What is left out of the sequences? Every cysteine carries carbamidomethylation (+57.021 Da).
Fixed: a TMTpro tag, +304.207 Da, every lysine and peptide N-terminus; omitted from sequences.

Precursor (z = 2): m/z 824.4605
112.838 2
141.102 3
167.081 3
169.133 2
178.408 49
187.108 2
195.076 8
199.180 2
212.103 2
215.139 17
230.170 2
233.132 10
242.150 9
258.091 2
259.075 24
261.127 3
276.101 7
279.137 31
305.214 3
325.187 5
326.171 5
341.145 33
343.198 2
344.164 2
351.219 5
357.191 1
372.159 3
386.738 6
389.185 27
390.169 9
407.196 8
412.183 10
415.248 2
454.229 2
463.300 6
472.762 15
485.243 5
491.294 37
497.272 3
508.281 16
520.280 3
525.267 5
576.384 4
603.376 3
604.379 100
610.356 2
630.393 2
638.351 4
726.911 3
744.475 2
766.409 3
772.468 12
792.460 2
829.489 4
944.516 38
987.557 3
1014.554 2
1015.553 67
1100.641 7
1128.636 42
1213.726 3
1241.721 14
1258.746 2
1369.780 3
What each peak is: 279.14 [y_2], 407.20 [y_3], 520.28 [y_4], 491.29 [b_1], 604.38 [b_2], 772.47 [b_4], 829.49 [b_5], 944.52 [b_6], 1015.55 [b_7], 1128.64 [b_8], 1241.72 [b_9], 1369.78 [b_10], 215.14 [y_2-CH4SO], 261.13 [y_2-H2O], 343.20 [y_3-CH4SO], 389.19 [y_3-H2O], 390.17 [y_3-NH3], 463.30 [a_1], 576.38 [a_2], 744.48 [a_4], 987.56 [a_7], 1100.64 [a_8], 1213.73 [a_9], 792.46 [prec-CH4SO 2+], 242.15 [internal LQ], 276.10 [internal QM(ox)], 341.15 [internal PAGD], 412.18 [internal PAGDA], 525.27 [internal PAGDAL], 305.21 [tag ion]
Match: WLPAGDALLQM(ox)I (high)
Formula: C70[13C]7H123N15[15N]2O20S; Cleavages seen: 9 of 11; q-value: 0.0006; From protein: Elongation factor 2 (EEF2, P13639); Residues: 343-354; Species: Homo sapiens; Measured neutral mass: 1646.906 Da; Cleavage: one end was not made by the enzyme; Stretches of unproven order: P3-A4, M11-I12

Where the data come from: The sample under study is from Homo sapiens. Sample details: strain: HCT116; material: cell lysate; extract: soluble fraction after 48-58 °C heat gradient; multiplexed treatments: water control, O-acetyl-ADP-ribose, ADP-ribose, nicotinamide, NAD, AMP (1 mM each). Enzyme used for proteolysis: trypsin. These are HCD spectra acquired on Orbitrap Fusion Lumos.